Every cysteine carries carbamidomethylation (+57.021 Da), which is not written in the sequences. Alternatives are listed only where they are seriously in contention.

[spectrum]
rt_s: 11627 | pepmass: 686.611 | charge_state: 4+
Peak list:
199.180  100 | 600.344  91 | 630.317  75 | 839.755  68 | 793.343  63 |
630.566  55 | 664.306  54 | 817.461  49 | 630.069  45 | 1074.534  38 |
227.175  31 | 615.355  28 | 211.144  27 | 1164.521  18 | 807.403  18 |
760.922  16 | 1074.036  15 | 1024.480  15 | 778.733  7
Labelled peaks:
a2	199.180
int. LP	211.144
b2	227.175
y22^4	630.069
y22^4 M+1	630.317
y22^4 M+2	630.566
y5	664.306
y6	793.343
y21^3	807.403
y22^3	839.755
y18^2	1074.036
y18^2 M+1	1074.534
y9	1164.521
Interpretation: ILPSSVVNDAVKEKVEEIETEQMR (0.90)
Chemical formula: C117H199N31O42S | Backbone bonds with an ion: 6 of 23 | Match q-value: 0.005 | Protein match: Recombination-associated protein RdgC (rdgC, Q88M72) | Location: 74-97 | Observed mass: 2742.415 Da | Stretches of unproven order: S4-V6, V7-V15, E16-I18, T20-R24

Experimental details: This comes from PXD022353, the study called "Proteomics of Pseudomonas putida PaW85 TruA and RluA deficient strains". Material from Pseudomonas putida KT2440 was analysed. Experimental condition: strain: PaW85 (KT2440 isogenic); material: whole cells; genotype: rluA deletion; medium: M9 glucose + casamino acids; time: mid-log phase. Enzyme: trypsin. The measurements were made on LTQ Orbitrap XL.